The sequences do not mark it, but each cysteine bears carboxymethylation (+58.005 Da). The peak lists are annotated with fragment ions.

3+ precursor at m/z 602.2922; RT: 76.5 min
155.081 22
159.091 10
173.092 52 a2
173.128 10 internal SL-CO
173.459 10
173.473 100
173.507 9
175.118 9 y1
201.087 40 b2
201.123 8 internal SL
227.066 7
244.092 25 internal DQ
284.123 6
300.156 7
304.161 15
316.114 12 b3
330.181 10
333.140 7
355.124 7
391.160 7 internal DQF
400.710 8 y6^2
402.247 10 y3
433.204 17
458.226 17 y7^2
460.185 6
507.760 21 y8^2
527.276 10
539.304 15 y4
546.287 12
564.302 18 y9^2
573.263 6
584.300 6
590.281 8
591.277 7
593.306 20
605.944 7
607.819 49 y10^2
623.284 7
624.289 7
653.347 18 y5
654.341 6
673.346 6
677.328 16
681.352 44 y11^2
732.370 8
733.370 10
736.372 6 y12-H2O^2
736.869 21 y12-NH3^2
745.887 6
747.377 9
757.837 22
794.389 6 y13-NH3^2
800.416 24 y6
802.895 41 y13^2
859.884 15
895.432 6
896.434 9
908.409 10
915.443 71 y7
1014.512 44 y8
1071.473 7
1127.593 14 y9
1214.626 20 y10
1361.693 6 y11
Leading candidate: AEDQFSLVDFNHNIR
Confidence: very high, 99%
Mods: none | Molecular formula: C79H117N23O26 | Backbone bonds with an ion: 12 of 14 | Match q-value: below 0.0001 | Neutral mass: 1803.855 Da
Likely also present: KYCGIPGEYWLGNDK (3+), giving 433.204 -> y4; 546.287 -> y5; 623.284 -> b5; 732.370 -> y6; 895.432 -> y7

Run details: Sample from Sus scrofa. Conditions of this sample: material: vocal fold; treatment: native (not decellularized). The proteins were cleaved with trypsin. Instrument | Orbitrap Fusion.